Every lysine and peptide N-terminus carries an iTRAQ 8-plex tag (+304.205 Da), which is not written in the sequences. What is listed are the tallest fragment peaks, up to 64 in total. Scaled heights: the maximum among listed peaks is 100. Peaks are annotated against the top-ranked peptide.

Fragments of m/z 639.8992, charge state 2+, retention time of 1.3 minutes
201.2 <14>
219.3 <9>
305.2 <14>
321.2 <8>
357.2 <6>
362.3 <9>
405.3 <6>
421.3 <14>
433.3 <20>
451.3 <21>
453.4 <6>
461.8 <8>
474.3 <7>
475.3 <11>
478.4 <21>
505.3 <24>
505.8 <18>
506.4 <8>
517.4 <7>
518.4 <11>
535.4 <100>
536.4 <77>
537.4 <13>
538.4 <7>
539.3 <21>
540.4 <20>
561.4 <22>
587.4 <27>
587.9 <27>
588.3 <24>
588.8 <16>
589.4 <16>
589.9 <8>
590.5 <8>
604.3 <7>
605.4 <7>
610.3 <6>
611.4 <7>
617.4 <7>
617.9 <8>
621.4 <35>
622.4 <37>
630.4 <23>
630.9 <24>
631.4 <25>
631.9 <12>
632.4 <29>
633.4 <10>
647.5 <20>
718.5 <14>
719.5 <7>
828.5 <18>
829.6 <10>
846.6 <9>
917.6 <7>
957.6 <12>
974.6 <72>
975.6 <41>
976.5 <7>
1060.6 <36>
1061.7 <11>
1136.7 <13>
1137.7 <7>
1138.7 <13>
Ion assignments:
mz,ion
451.3,y1 +K
647.5,y3 +PV
718.5,y4 +A
846.6,y5 +Q
917.6,y6 +A
362.3,b1 +G
433.3,b2 +A
561.4,b3 +Q
632.4,b4 +A
828.5,b6 +PV
405.3,a2
604.3,a4
630.9,prec-H2O^2+
633.4,b4 isotope
719.5,y4 isotope
829.6,b6 isotope
Peptide candidates:
1. GAQAPVK [good, 95%]
Modified residues: only the fixed ones; Molecular formula: C43[13C]14H99N15[15N]2O15; Calculated monoisotopic mass: 1277.7917 Da; Precursor error: -6.1 ppm; Bonds covered: 5 of 6; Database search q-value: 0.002; Order not fixed by the main ion series: P5-V6

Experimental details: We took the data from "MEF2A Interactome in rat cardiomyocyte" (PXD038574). The sample derives from Rattus norvegicus. Digestion enzyme: trypsin. The mass spectrometer used was Orbitrap Fusion, with CID as the fragmentation method. Fragment m/z values are accurate only to about 0.5.